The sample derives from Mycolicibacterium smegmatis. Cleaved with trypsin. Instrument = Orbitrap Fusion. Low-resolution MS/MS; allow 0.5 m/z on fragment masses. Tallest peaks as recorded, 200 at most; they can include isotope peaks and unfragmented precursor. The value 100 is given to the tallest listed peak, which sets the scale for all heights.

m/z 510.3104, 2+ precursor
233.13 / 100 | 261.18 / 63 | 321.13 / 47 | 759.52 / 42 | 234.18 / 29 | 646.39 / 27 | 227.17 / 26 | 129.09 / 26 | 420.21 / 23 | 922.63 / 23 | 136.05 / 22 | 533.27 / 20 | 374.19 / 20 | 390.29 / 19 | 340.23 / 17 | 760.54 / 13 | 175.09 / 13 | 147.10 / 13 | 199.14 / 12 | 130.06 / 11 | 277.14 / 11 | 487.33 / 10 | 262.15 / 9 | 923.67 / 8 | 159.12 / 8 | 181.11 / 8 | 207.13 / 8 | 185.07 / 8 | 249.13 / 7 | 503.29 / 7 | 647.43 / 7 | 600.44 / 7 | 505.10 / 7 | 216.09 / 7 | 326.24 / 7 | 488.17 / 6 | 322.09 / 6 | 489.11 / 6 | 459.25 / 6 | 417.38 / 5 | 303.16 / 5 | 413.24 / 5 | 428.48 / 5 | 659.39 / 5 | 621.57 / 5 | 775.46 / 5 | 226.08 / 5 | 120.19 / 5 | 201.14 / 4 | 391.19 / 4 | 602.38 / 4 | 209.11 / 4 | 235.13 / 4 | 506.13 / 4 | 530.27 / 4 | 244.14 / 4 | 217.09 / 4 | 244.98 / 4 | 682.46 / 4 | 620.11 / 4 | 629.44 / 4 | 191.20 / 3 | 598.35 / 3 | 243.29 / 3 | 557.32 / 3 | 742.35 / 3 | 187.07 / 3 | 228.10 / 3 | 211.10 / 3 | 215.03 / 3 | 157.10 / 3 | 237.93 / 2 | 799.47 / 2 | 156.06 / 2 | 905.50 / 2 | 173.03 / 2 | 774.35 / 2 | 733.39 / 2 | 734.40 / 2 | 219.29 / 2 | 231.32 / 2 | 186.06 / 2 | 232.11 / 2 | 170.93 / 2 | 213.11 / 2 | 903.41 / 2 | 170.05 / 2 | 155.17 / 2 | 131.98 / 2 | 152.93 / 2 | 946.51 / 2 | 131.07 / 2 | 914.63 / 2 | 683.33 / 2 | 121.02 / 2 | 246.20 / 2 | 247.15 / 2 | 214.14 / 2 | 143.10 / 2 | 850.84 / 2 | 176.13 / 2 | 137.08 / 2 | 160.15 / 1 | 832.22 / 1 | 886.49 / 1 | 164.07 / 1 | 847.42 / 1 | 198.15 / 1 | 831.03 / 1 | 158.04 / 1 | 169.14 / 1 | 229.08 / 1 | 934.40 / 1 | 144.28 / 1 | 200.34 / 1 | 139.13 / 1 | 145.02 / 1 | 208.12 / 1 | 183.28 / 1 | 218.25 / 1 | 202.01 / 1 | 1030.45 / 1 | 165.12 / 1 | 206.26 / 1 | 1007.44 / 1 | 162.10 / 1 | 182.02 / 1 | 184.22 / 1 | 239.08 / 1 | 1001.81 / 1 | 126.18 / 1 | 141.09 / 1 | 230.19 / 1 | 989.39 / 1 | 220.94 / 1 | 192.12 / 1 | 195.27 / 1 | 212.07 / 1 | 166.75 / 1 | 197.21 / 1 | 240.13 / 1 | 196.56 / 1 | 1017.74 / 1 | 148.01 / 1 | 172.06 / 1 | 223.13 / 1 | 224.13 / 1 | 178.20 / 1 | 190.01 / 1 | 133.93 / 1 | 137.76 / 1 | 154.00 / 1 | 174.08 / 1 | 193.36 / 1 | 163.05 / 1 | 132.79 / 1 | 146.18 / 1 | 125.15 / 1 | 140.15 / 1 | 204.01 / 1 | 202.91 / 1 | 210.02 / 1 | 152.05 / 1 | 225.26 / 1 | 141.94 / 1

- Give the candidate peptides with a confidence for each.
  {"FITSPTLLK": 0.90}

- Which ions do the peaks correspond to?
  129.09: y1-18
147.10: y1
233.13: a2
261.18: b2
629.44: b6-18
759.52: y7

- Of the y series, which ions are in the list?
  y1 and y7.

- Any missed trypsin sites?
  Missed sites: 0.

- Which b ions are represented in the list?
  b2.

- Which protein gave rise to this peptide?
  Integral membrane indolylacetylinositol arabinosyltransferase EmbA (embA, I7GFQ4), residues 204 to 212 (not unique: other genes encoding it, 1).